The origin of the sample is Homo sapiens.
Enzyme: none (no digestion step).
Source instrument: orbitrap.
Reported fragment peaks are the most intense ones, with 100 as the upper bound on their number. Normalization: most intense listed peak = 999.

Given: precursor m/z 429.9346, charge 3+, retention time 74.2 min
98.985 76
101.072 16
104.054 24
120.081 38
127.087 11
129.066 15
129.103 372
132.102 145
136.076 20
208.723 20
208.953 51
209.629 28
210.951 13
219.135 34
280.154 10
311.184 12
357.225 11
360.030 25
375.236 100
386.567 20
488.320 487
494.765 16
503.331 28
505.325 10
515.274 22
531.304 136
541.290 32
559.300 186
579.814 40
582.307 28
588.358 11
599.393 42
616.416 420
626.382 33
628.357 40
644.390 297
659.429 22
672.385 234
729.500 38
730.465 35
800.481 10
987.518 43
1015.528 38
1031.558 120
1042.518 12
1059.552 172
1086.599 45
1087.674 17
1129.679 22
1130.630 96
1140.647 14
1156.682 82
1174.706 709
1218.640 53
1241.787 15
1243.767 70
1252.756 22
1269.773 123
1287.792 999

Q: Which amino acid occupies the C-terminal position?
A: Leucine or isoleucine, symbol L/I.

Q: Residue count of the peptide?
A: 11 amino acid residues.

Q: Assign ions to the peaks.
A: 132.10 [y1]; 219.14 [y2]; 375.24 [y3]; 488.32 [y4]; 616.42 [y5]; 729.50 [y6]; 311.18 [b3]; 559.30 [b5]; 280.15 [b5^2]; 672.39 [b6]; 800.48 [b7]; 357.23 [y3-H2O]; 599.39 [y5-NH3]; 541.29 [b5-H2O]; 127.09 [a2]; 531.30 [a5]; 644.39 [a6]; 1287.79 [p]; 120.08 [Imm-F]

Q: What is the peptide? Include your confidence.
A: GPRFTLKLRSL
P(correct): 0.99

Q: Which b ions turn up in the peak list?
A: b3, b5, b6 and b7.

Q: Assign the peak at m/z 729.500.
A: m/z 729.500 is labelled y6, which refers to the last 6 residues (LKLRSL), charge 1+.

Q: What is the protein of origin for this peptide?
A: Ribosome production factor 1 (RPF1, Q9H9Y2), residues 309 to 319.